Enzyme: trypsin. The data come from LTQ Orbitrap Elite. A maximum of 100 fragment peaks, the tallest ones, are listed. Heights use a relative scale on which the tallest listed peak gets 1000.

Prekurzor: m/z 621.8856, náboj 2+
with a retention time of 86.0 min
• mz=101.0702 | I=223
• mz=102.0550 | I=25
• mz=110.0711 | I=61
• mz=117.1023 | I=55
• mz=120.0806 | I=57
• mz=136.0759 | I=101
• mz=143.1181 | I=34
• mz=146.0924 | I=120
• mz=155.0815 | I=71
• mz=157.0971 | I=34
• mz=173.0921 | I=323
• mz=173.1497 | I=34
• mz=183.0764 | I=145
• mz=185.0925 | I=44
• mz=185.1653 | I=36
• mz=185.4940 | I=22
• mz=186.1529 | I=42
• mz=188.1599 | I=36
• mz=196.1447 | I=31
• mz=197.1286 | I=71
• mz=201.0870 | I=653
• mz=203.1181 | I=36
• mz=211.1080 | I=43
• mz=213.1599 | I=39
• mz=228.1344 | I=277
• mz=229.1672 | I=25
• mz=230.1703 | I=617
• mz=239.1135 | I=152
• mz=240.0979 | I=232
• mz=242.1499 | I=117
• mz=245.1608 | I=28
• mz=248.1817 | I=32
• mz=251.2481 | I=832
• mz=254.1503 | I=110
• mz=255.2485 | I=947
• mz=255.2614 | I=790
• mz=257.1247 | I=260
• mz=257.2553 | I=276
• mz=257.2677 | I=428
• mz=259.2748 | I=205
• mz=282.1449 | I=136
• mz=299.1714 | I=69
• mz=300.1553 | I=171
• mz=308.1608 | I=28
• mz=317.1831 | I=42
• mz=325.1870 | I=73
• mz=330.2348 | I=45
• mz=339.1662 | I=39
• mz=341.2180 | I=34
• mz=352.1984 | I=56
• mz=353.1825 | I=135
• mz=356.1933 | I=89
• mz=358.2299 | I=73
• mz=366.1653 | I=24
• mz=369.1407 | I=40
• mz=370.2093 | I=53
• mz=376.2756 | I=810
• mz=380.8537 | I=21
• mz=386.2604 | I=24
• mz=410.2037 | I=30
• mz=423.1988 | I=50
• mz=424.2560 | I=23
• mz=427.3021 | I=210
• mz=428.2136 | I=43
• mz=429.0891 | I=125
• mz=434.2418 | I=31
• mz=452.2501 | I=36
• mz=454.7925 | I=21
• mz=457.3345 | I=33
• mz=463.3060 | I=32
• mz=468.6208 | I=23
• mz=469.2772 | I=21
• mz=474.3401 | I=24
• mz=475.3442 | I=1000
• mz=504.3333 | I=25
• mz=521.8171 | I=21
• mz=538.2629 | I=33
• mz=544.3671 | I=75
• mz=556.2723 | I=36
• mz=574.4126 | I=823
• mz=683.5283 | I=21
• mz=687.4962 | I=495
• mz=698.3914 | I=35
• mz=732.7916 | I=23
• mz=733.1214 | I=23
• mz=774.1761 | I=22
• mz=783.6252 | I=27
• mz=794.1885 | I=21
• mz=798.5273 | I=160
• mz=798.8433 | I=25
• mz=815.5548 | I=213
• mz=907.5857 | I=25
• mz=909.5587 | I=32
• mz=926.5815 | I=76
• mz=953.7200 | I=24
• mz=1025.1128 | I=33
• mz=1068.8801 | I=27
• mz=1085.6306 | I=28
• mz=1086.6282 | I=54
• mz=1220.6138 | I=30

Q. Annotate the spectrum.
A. 101.0702: imm. Q, 102.0550: a1, 173.0921: a2, 183.0764: b2-H2O, 201.0870: b2, 230.1703: whole tag, 282.1449: b3-H2O, 299.1714: int(AVQ), 300.1553: b3, 341.2180: int(QLV), 356.1933: int(VQQ), 370.2093: int(QQL), 376.2756: y1, 410.2037: b4-H2O, 428.2136: b4, 457.3345: y2-H2O, 469.2772: int(VQQL), 475.3442: y2, 538.2629: b5-H2O, 556.2723: b5, 574.4126: y3, 687.4962: y4, 798.5273: y5-NH3, 815.5548: y5, 926.5815: y6-NH3

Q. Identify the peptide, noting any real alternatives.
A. EAVQQLVVK(+229.16) (99%)

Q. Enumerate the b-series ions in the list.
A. b2, b3, b4 and b5.

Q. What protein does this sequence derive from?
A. N-myc downstream regulated 1a (A0A3Q2E1Z3), residues 22 to 30.